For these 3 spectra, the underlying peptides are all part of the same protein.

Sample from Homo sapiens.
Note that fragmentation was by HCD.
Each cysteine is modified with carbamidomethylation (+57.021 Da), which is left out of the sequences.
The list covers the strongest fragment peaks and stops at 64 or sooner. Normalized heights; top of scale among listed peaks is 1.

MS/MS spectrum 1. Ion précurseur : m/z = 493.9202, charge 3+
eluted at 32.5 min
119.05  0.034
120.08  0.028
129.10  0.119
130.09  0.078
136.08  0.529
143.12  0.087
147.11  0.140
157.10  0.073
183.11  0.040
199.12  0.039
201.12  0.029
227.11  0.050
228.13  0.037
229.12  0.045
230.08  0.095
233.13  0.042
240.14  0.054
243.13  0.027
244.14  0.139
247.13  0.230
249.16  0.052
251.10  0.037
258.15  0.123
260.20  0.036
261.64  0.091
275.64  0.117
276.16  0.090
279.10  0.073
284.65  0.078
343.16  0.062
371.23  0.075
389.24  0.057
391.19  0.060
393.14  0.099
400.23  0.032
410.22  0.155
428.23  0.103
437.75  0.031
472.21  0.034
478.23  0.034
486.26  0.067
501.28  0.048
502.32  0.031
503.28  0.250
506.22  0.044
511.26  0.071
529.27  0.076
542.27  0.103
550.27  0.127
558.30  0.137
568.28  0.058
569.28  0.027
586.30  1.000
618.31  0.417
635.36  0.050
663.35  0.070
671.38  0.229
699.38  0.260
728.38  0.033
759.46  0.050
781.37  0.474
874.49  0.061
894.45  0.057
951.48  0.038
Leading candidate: RSPSTGLYDNLEK - 99%
Marked peaks: y1-H2O+ (129.10), y1-NH3+ (130.09), Imm-Y (136.08), y1+ (147.11), b2-NH3+ (227.11), int. NL (228.13), int. DN (230.08), int. LE (243.13), b2+ (244.14), int. YD-CO (251.10), y2-H2O+ (258.15), y2+ (276.16), int. YD (279.10), b6-H2O++ (284.65), int. DNL (343.16), y3-H2O+ (371.23), y3+ (389.24), y6++ (391.19), int. YDN (393.14), a4+ (400.23), b4-H2O+ (410.22), b4+ (428.23), int. DNLE (472.21), y4-NH3+ (486.26), a5+ (501.28), y4+ (503.28), int. LYDN (506.22), b5-H2O+ (511.26), b5+ (529.27), a6+ (558.30), b6-H2O+ (568.28), b6+ (586.30), y5+ (618.31), a7+ (671.38), b7+ (699.38), y6+ (781.37), y7+ (894.45), y8+ (951.48)

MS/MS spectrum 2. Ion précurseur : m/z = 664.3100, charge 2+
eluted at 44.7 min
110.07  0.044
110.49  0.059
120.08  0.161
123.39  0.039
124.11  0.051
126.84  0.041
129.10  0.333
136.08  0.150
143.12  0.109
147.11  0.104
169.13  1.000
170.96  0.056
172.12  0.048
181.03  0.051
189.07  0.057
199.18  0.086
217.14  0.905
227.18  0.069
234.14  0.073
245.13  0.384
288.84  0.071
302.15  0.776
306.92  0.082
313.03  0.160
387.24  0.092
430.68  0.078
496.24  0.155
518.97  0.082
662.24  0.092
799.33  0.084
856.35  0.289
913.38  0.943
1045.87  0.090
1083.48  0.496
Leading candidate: IMGLGGGMDFDSK - 90%
Marked peaks: Imm-F (120.08), y1-H2O+ (129.10), y1+ (147.11), int. MG (189.07), a2+ (217.14), y2+ (234.14), b2+ (245.13), b3+ (302.15), y4+ (496.24), y7+ (799.33), y8+ (856.35), y9+ (913.38), y11+ (1083.48)

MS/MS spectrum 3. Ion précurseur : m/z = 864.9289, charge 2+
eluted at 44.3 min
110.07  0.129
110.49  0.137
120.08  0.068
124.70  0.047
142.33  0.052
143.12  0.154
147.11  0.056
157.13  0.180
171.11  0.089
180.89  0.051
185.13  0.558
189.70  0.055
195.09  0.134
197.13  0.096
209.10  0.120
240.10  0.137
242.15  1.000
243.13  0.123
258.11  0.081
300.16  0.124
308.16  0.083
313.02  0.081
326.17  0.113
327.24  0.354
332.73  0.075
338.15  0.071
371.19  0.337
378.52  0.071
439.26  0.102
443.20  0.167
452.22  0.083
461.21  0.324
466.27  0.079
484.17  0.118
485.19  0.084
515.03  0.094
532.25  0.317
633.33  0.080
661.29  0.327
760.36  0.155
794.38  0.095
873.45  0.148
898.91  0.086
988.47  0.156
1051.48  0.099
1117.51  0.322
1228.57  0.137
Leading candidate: IAGLEQEDLVEAHGTF - 99%
Marked peaks: Imm-H (110.07), Imm-F (120.08), int. GL-CO (143.12), a2+ (157.13), int. GL (171.11), b2+ (185.13), int. HG (195.09), int. AH (209.10), int. EQ-H2O (240.10), b3+ (242.15), int. LE (243.13), int. EQ (258.11), int. GLE (300.16), int. EAH (338.15), int. LEQ (371.19), y4-H2O+ (443.20), y4+ (461.21), b5-H2O+ (466.27), y5+ (532.25), y6+ (661.29), y7+ (760.36), y8+ (873.45), y9+ (988.47), y10+ (1117.51)

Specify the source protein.
NAD-dependent protein deacetylase sirtuin-2 (SIRT2, Q8IXJ6).

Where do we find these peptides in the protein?
RSPSTGLYDNLEK (97-109), IAGLEQEDLVEAHGTF (175-190), IMGLGGGMDFDSK (300-312).

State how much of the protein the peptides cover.
11%, that is 42 of 389 residues.